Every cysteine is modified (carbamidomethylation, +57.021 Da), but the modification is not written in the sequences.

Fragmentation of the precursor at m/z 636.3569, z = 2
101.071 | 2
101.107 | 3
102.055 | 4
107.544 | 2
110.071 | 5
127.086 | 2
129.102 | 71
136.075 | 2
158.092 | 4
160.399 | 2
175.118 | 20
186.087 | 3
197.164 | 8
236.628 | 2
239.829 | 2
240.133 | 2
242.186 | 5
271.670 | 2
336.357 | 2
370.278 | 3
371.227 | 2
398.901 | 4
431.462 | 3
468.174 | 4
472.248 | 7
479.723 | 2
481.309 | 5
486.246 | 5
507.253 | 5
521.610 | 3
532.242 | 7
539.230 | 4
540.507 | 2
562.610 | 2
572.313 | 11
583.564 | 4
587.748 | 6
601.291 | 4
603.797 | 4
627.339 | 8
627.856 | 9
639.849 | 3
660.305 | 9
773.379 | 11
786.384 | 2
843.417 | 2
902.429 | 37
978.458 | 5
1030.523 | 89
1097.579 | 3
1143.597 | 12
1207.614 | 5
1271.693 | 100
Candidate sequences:
- KIKELQNAGDR (99%)
PTMs: none; Calculated mass: 1270.6993 Da; Precursor error: -0.1 ppm; Matched intensity: 66%; Bonds covered: 7 of 10; Source protein: Plectin (PLEC, Q15149); Organism: Homo sapiens; Neutral mass: 1270.699 Da; Order taken from the database: N7-D10
Labelled peaks: 101.07 imm(Q), 101.11 a1+, 102.06 imm(E), 158.09 y1-NH3+, 175.12 y1+, 186.09 NA internal, 242.19 b2+, 370.28 b3+, 371.23 IKE internal, 481.31 b4-H2O+, 507.25 y9-NH3++, 532.24 y5+, 572.31 y10++, 627.34 p-H2O++, 660.31 y6+, 773.38 y7+, 902.43 y8+, 1030.52 y9+, 1097.58 b10+, 1143.60 y10+, 1271.69 p+

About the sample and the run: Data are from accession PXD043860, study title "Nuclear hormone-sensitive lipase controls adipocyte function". Sample organism: Homo sapiens. The study asks how nuclear hormone-sensitive lipase (HSL) controls adipocyte function, including which nuclear proteins HSL interacts with. Proteomics was used to identify HSL protein-protein interaction partners in adipocytes. Proteolysis: trypsin. Source instrument: Q Exactive. Fragments with a clear isotope pattern were recalculated as singly charged ions.